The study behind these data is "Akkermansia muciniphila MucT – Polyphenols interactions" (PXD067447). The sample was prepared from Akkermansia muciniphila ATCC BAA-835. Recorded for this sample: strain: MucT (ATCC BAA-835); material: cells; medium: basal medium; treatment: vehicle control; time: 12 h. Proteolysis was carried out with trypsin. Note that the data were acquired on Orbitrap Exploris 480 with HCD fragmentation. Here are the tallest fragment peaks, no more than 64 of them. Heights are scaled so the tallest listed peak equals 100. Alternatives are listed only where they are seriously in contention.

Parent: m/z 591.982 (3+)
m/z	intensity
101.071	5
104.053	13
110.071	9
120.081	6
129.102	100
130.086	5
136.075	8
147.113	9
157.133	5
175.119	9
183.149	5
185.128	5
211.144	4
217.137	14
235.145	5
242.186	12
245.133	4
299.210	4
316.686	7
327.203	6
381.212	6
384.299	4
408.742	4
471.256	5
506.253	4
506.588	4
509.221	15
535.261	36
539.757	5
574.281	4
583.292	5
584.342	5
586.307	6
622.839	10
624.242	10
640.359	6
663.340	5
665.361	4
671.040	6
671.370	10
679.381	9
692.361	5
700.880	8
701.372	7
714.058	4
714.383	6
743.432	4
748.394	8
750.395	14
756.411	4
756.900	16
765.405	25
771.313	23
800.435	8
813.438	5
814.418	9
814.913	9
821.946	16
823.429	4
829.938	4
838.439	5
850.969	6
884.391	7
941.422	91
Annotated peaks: 147.113 (y1 +K), 408.742 (y7++), 665.361 (y11++), 700.880 (y12++ +A), 765.405 (y13++ +E), 821.946 (y14++ +L), 245.133 (b2 +ML), 750.395 (b13++), 814.418 (b14++ +Q), 129.102 (y1-H2O), 130.086 (y1-NH3), 692.361 (y12-NH3++), 756.411 (y13-H2O++), 756.900 (y13-NH3++), 813.438 (y14-NH3++), 941.422 (b8-NH3), 217.137 (a2), 586.307 (prec-NH3+++), 101.071 (immonium Q), 104.053 (immonium M), 814.913 (b14++ 13C)
Suggested sequence: MLEAVEREIRSNAQK (very strong)
Modifications: none | Monoisotopic mass: 1772.9203 Da | Explained intensity: 53% | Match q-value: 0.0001 | Neutral mass: 1772.924 Da | Order taken from the database: V5-E8, I9-A13